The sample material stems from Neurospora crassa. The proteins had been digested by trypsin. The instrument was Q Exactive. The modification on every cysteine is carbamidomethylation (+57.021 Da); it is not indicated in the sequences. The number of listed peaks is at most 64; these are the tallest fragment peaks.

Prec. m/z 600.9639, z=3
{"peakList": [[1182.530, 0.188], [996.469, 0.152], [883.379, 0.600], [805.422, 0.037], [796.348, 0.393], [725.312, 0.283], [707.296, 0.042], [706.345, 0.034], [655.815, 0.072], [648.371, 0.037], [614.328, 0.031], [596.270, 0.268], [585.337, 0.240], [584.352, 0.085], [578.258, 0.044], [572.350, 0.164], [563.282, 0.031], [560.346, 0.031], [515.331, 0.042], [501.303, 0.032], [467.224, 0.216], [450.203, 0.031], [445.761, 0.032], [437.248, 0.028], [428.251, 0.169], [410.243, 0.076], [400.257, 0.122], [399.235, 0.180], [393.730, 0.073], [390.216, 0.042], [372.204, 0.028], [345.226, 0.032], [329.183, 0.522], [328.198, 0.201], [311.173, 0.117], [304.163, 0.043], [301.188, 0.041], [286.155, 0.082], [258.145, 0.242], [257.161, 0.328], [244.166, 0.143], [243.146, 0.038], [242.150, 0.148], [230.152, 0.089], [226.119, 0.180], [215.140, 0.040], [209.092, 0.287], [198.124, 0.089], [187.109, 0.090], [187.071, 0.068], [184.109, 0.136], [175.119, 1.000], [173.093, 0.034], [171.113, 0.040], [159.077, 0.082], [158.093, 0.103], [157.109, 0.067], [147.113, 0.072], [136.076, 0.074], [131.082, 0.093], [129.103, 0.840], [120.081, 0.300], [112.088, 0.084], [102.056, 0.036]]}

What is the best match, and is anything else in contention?
- NKFTKGEISAEEYER	0.98

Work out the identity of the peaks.
y1 (175.119); y2 (304.163); y3 (467.224); y4 (596.270); y5 (725.312); y6 (796.348); y7 (883.379); y8 (996.469); y10 (1182.530); y11(2+) (655.815); y12(2+) (706.345); b2 (243.146); b3 (390.216); b7 (805.422); y1-18 (157.109); y1-17 (158.093); y2-18 (286.155); y3-17 (450.203); y4-18 (578.258); y5-18 (707.296); b2-17 (226.119); b3-18 (372.204); internal-SA-28 (131.082); internal-SA (159.077); internal-GE (187.071); internal-TK (230.152); internal-KGEI (428.251); immonium E (102.056); immonium R-17 (112.088); immonium F (120.081); immonium Y (136.076)

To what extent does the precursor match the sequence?
The computed m/z is 600.9636; the error is therefore +0.5 ppm.

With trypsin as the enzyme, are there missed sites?
2 found, after K2 and K5.

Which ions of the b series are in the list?
b2, b3 and b7.

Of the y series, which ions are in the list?
y1, y2, y3, y4, y5, y6, y7, y8, y10, y11 and y12.